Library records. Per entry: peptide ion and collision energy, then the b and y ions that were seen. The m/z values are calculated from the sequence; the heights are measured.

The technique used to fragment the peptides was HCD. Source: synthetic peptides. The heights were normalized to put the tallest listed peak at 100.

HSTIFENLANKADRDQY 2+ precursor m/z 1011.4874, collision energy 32
225.0982|100 b2
326.1459|23 b3
439.2299|35 b4
581.2678|54 y4
586.2984|19 b5
696.2947|19 y5
715.3409|19 b6
767.3318|35 y6
792.3761|15 y13(2+)
829.3839|19 b7
848.9181|8 y14(2+)
856.9212|12 b15(2+)
895.4268|19 y7
899.4420|23 y15(2+)
920.9504|19 b16(2+)
942.4680|15 b8
942.9579|31 y16(2+)
1009.4697|35 y8
1013.5051|8 b9
1080.5068|46 y9
1127.5480|8 b10
1193.5909|19 y10
1307.6339|38 y11
1436.6764|27 y12
1583.7449|42 y13
1696.8290|8 y14
1797.8766|8 y15
1884.9087|8 y16

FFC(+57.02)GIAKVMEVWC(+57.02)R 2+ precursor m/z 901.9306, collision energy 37
175.1190|30 y1
295.1441|23 b2
335.1496|9 y2
455.1747|14 b3
512.1962|15 b4
521.2289|19 y3
620.2973|32 y4
749.3399|22 y5
754.8622|7 y12(2+)
880.3804|65 y6
979.4488|76 y7
1107.5438|59 y8
1178.5809|100 y9
1291.6649|10 y10
1348.6864|26 y11
1508.7170|21 y12

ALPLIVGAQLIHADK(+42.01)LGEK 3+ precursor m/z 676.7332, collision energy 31
147.1128|7 y1
185.1284|8 b2
276.1554|3 y2
282.1812|6 b3
333.1768|9 y3
446.2609|4 y4
470.2484|9 y8(2+)
508.3493|4 b5
526.7904|3 y9(2+)
583.3324|4 y10(2+)
616.3665|7 y5
647.3617|5 y11(2+)
682.8802|11 y12(2+)
711.3910|68 y13(2+)
731.3934|7 y6
760.9252|100 y14(2+)
802.4305|17 y7
817.4672|99 y15(2+)
874.0093|33 y16(2+)
922.5356|32 y17(2+)
939.4894|41 y8
1052.5735|20 y9
1165.6576|10 y10
1293.7162|5 y11
1364.7533|3 y12
1421.7747|9 y13
1520.8431|4 y14

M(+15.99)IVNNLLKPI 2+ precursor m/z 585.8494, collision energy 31
229.1547|100 y2
261.1267|16 b2
357.2496|16 y3
360.1952|11 b3
470.3337|3 y4
474.2381|1 b4
588.2810|4 b5
697.4607|2 y6
701.3651|8 b6
811.5036|6 y7
814.4492|4 b7
910.5720|10 y8
942.5441|1 b8
1023.6561|1 y9

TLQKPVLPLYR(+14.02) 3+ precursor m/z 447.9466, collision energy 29
189.1346|9 y1
215.1390|14 b2
281.6710|40 y4(2+)
343.1976|5 b3
352.1979|15 y2
465.2820|20 y3
471.2926|2 b4
500.3211|2 y8(2+)
562.3348|100 y4
564.3504|3 y9(2+)
568.3453|2 b5
667.4138|24 b6
675.4188|6 y5
774.4872|1 y6
780.4978|5 b7
871.5400|19 y7

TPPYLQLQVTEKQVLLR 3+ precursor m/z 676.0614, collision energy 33
175.1190|10 y1
199.1077|27 b2
288.2030|6 y2
296.1605|4 b3
378.7581|4 y6(2+)
401.2871|8 y3
443.2794|1 y7(2+)
459.2238|1 b4
493.8033|5 y8(2+)
500.3555|10 y4
543.3375|4 y9(2+)
607.3668|4 y10(2+)
628.4141|20 y5
663.9088|9 y11(2+)
700.3665|3 b6
727.9381|14 y12(2+)
756.5090|17 y6
784.4802|31 y13(2+)
813.4505|1 b7
866.0118|20 y14(2+)
885.5516|13 y7
914.5382|100 y15(2+)
963.0646|3 y16(2+)
986.5993|33 y8
1085.6677|22 y9
1213.7263|23 y10
1326.8103|13 y11
1454.8689|7 y12

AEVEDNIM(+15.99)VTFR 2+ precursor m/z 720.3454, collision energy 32
175.1190|11 y1
201.0870|100 b2
300.1554|22 b3
322.1874|15 y2
391.7151|2 y6(2+)
423.2350|37 y3
429.1980|5 b4
522.3035|26 y4
544.2249|3 b5
570.7713|2 y9(2+)
620.3055|2 y10(2+)
658.2679|3 b6
669.3389|51 y5
771.3519|3 b7
782.4229|19 y6
896.4658|27 y7
1011.4928|52 y8
1140.5354|49 y9
1239.6038|19 y10